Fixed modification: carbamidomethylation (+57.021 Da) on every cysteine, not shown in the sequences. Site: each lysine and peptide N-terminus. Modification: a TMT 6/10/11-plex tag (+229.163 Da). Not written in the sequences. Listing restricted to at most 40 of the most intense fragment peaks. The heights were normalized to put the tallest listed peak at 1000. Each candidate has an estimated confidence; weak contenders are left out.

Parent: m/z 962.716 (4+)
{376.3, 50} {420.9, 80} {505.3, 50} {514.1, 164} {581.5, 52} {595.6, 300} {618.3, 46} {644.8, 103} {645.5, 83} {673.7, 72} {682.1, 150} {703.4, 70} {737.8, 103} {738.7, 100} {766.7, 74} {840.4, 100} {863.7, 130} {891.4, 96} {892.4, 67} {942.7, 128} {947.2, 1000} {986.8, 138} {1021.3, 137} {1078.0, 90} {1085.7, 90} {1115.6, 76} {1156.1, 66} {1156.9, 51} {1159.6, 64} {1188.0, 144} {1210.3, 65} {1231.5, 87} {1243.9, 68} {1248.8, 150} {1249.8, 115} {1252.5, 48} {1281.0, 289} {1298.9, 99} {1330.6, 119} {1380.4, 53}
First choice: RAFVHWYVGEGM[Oxidation]EEGEFSEAREDMAALEK
ID confidence: strong
Runners-up: RAFVHWYVGEGMEEGEFSEAREDM[Oxidation]AALEK [very weak]
PTMs: oxidation on M12 | Chemical formula: C164[13C]8H257N41[15N]2O53S2 | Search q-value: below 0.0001
What each peak is for the first candidate:
y1: 376.3
b5++: 420.9
y2: 505.3
b6++: 514.1
b7++: 595.6
y3: 618.3
b8++: 644.8
b9++: 673.7
y10++: 682.1
b4: 703.4
b10++: 737.8
b11++: 766.7
b5 or b12++: 840.4
y13++: 863.7
y6: 891.4
y6 isotope: 892.4
b23+++: 986.8
y16++: 1021.3
y17++: 1085.7
y19++: 1188.0
y20++: 1252.5
y21++: 1281.0

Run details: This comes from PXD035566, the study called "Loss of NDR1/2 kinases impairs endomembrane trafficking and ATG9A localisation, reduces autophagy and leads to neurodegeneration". This sample is of Mus musculus origin. Conditions of this sample: strain: C57BL/6J background; material: hippocampus; time: postnatal day 20; extract: total proteome (phospho-enrichment flow-through), high-pH reversed-phase fraction; tmt mix: 5 control and 5 Ndr1/2 double knockout hippocampi; fraction: high-pH fraction 4. Protease used: trypsin. The peptide ions were fragmented by CID; the mass spectrometer was Orbitrap Eclipse. Low-resolution MS/MS; allow 0.5 m/z on fragment masses.